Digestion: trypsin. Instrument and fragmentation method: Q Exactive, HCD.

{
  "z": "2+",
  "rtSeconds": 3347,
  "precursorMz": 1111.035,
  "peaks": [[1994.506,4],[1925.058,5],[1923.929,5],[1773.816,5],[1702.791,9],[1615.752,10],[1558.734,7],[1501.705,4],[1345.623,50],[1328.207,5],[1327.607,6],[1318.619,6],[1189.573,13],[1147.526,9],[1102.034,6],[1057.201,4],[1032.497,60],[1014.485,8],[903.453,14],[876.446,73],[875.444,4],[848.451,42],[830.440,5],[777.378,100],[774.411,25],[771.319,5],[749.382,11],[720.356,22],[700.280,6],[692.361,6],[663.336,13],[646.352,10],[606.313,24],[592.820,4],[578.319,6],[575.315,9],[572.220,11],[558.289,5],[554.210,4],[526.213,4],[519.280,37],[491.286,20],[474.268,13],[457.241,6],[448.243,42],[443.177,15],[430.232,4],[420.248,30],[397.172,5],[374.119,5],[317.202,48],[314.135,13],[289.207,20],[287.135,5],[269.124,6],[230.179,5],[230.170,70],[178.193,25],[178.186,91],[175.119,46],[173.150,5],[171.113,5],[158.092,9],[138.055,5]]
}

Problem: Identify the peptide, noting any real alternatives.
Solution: {"[TMT6plex]-SMASGGGVPTDEEQATGLER": "99%"}

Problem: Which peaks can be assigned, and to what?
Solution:
- y1-NH3, 158.092
- int GL, 171.113
- y1, 175.119
- tag ion, 230.170
- y2-NH3, 287.135
- a1, 289.207
- int PTD, 314.135
- b1, 317.202
- int DEE, 374.119
- a2, 420.248
- b2-H2O, 430.232
- int PTDE, 443.177
- b2, 448.243
- y4-NH3, 457.241
- y4, 474.268
- a3, 491.286
- b3, 519.280
- y5-NH3, 558.289
- int PTDEE, 572.220
- y5, 575.315
- a4, 578.319
- b4, 606.313
- y6, 646.352
- b5, 663.336
- a6, 692.361
- int PTDEEQ, 700.280
- b6, 720.356
- a7, 749.382
- y7, 774.411
- b7, 777.378
- a8, 848.451
- b8, 876.446
- y8, 903.453
- y9-H2O, 1014.485
- y9, 1032.497
- precursor-H2O^2, 1102.034
- y10, 1147.526
- b11, 1189.573
- b12, 1318.619
- y12-H2O, 1327.607
- y12, 1345.623
- y14, 1501.705
- y15, 1558.734
- y16, 1615.752
- y17, 1702.791
- y18, 1773.816

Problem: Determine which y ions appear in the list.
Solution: y1, y4, y5, y6, y7, y8, y9, y10, y12, y14, y15, y16, y17 and y18.

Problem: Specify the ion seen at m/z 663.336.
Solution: That peak, m/z 663.336, is b5: the first 5 residues (SMASG), charge 1+.

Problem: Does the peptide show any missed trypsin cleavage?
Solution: Zero.

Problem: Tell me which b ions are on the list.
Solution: b1, b2, b3, b4, b5, b6, b7, b8, b11 and b12.